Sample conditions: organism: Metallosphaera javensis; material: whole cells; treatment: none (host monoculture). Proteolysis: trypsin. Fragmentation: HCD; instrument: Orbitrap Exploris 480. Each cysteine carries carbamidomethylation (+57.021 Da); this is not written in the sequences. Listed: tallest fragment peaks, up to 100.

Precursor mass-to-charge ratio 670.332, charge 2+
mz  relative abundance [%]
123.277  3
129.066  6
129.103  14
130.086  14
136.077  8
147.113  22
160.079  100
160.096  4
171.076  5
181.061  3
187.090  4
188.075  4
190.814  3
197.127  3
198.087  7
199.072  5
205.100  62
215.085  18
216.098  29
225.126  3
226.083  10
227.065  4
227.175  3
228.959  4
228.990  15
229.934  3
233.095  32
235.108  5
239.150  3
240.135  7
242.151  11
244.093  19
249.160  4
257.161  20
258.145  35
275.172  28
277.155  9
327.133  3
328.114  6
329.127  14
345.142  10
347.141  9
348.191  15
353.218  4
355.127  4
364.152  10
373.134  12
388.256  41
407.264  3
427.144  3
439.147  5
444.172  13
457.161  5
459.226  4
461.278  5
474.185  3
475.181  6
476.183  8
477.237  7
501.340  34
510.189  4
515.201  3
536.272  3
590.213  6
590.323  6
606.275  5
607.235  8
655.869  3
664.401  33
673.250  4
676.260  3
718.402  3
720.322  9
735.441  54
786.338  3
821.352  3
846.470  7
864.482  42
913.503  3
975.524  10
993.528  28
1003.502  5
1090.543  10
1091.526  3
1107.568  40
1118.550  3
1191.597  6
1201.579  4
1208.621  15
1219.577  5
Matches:
- MTNEEAYLLQK, probability 99%
Elemental formula: C58H94N14O20S
Theoretical neutral mass: 1338.6490 Da
Backbone bonds with an ion: 10 of 10
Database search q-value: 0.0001
Neutral mass: 1338.649 Da
Residues the ladder does not order: none
Ion assignments: 129.103 [y1-H2O], 130.086 [y1-NH3], 136.077 [immonium Y], 147.113 [y1], 198.087 [int TN-H2O], 205.100 [a2], 215.085 [b2-H2O], 216.098 [int TN], 226.083 [int NE-H2O], 227.175 [int LL], 233.095 [b2], 235.108 [int AY], 242.151 [int LQ], 244.093 [int NE], 249.160 [int YL-CO], 257.161 [y2-H2O], 258.145 [y2-NH3], 275.172 [y2], 277.155 [int YL], 329.127 [b3-H2O], 345.142 [int TNE], 347.141 [b3], 348.191 [int AYL], 355.127 [int NEE-H2O], 364.152 [int EAY], 373.134 [int NEE], 388.256 [y3], 444.172 [int NEEA], 461.278 [int AYLL], 474.185 [int TNEE], 476.183 [b4], 477.237 [int EAYL], 501.340 [y4], 664.401 [y5], 676.260 [b6], 735.441 [y6], 846.470 [y7-H2O], 864.482 [y7], 975.524 [y8-H2O], 993.528 [y8], 1090.543 [y9-NH3], 1107.568 [y9], 1191.597 [y10-NH3], 1208.621 [y10]